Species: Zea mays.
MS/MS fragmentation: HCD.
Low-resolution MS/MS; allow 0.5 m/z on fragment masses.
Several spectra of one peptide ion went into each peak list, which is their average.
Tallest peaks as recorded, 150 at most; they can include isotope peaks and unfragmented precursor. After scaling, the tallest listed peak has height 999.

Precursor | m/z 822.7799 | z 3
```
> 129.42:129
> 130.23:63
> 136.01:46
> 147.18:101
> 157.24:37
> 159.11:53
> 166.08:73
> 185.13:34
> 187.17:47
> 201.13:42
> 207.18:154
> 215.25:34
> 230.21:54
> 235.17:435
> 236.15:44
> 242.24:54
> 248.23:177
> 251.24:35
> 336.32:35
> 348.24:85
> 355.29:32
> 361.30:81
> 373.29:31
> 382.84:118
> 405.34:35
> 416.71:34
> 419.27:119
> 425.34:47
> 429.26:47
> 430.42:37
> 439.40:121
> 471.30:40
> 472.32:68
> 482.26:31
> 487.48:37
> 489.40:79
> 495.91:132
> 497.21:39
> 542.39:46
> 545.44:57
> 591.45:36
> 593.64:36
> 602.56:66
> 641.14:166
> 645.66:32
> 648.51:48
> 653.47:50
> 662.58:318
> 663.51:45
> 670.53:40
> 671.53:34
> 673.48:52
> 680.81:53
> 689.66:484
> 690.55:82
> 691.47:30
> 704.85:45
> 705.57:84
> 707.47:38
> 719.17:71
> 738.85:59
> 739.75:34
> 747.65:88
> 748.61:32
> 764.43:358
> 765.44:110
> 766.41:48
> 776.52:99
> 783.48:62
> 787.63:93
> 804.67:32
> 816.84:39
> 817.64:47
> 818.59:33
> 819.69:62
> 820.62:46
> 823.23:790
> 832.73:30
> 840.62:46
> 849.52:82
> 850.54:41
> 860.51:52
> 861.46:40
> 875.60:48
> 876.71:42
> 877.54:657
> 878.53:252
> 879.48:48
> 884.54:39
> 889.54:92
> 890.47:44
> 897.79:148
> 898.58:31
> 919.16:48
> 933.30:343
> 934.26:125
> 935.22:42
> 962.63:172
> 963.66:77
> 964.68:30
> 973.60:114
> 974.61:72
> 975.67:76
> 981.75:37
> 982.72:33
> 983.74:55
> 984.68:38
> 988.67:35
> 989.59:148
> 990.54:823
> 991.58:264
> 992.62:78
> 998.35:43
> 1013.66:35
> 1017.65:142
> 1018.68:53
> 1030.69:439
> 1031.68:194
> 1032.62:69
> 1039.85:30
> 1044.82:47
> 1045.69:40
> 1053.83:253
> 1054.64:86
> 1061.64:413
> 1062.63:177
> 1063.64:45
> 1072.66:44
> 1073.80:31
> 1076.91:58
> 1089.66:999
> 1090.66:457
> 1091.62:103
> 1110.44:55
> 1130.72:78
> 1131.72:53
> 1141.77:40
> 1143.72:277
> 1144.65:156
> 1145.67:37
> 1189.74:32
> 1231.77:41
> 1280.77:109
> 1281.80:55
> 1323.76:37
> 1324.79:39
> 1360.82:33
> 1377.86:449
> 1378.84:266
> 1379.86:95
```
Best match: RFDSSNGLIVPHIGWNALQITK
Estimated confidence: 0.99
Next best: none found
Modified residues: none | Matched intensity: 61% | Backbone bonds with an ion: 17 of 21
Explained peaks: 147.18 y1, 159.11 Imm-W, 230.21 y2-18, 248.23 y2, 361.30 y3, 382.84 b7^2, 419.27 b3, 439.40 b8^2, 489.40 y4, 495.91 b9^2, 602.56 y5, 641.14 y11^2, 662.58 b12^2, 673.48 y6, 689.66 y12^2, 707.47 b6, 747.65 b14^2, 764.43 b7, 765.44 b7 isotope, 787.63 y7, 849.52 a8, 860.51 b8-17, 877.54 b8, 878.53 b8 isotope, 897.79 b16^2, 933.30 b17^2, 962.63 a9, 973.60 y8, 974.61 y8 isotope, 989.59 b18^2, 990.54 b9, 991.58 b9 isotope, 1013.66 y9-17, 1030.69 y9, 1031.68 y9 isotope, 1053.83 b19^2, 1061.64 a10, 1072.66 b10-17, 1073.80 b10-17 isotope, 1089.66 b10, 1090.66 b10 isotope, 1143.72 y10, 1144.65 y10 isotope, 1280.77 y11, 1281.80 y11 isotope, 1323.76 b12, 1377.86 y12, 1378.84 y12 isotope